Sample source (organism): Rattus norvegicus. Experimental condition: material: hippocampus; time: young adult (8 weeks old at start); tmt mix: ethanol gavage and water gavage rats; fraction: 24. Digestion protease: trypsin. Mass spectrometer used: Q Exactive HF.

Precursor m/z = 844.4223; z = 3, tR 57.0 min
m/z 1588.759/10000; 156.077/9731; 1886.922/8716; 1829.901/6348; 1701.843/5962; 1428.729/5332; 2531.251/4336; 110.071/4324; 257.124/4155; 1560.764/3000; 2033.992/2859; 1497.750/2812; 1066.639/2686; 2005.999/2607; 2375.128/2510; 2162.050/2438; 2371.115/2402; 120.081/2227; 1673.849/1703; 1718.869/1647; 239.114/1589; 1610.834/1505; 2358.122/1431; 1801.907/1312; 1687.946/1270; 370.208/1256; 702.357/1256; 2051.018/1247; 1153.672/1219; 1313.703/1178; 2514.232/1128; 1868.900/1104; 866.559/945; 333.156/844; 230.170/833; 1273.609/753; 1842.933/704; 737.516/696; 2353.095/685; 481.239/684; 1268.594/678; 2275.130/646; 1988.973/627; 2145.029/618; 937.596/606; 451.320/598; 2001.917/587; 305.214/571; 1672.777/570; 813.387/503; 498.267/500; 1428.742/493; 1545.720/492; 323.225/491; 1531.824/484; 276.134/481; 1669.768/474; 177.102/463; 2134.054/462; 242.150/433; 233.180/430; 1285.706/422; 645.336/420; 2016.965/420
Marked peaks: [(156.077, "y1 +H"), (257.124, "y2 +T"), (370.208, "y3 +L"), (498.267, "y4 +Q"), (645.336, "y5 +F"), (702.357, "y6 +G"), (737.516, "b1 +[+304.2071]-K[+304.2071]"), (866.559, "b2 +E"), (937.596, "b3 +A"), (1066.639, "b4 +E"), (1153.672, "b5 +S"), (1313.703, "b6 +C[+57.0215]"), (1428.729, "b7 +D"), (1588.759, "b8 +C[+57.0215]"), (1701.843, "b9 +L"), (1829.901, "b10 +Q"), (1886.922, "b11 +G"), (2033.992, "b12 +F"), (2162.050, "b13 +Q"), (2275.130, "b14 +L"), (239.114, "y2-H2O"), (481.239, "y4-NH3"), (813.387, "y7-NH3"), (1868.900, "b11-H2O"), (2016.965, "b12-NH3"), (2145.029, "b13-NH3"), (1285.706, "a6"), (1560.764, "a8"), (1673.849, "a9"), (1801.907, "a10"), (2005.999, "a12"), (2134.054, "a13"), (2531.251, "precursor"), (242.150, "int(LQ)"), (276.134, "int(FQ)"), (333.156, "int(QGF)"), (110.071, "imm. H"), (120.081, "imm. F"), (305.214, "intact tag")]
Ranking:
* [+304.2071]-K[+304.2071]EAESC[+57.0215]DC[+57.0215]LQGFQLTH 0.99
Calculated monoisotopic mass: 2530.2441 Da
Matched intensity: 79%
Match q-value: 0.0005
Measured neutral mass: 2530.245 Da
Residues whose order the peaks leave open: none